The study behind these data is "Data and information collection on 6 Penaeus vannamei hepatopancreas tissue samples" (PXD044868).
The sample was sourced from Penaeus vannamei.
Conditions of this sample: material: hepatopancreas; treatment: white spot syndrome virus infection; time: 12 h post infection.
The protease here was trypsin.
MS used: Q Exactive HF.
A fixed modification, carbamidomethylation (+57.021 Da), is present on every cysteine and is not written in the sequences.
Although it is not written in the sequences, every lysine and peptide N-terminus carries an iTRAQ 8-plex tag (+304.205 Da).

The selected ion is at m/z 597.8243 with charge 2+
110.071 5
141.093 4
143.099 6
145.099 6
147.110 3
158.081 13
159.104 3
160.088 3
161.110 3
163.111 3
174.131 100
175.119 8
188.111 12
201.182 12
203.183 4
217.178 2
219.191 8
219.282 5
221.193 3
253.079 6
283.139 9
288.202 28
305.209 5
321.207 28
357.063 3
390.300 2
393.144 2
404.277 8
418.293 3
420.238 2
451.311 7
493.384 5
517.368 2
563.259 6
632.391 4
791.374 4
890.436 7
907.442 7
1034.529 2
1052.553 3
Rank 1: VLDCDLR
Confidence: 0.95
Modified residues: only the fixed ones
Elemental formula: C43[13C]7H87N14[15N]O16S
Matched intensity: 21%
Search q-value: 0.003
Assigned peaks: y1+ (175.119) | y2+ (288.202) | cleaved tag (305.209) | b1+ (404.277) | b2+ (517.368) | y4+ (563.259) | b3+ (632.391) | y6+ (791.374) | b5+ (907.442)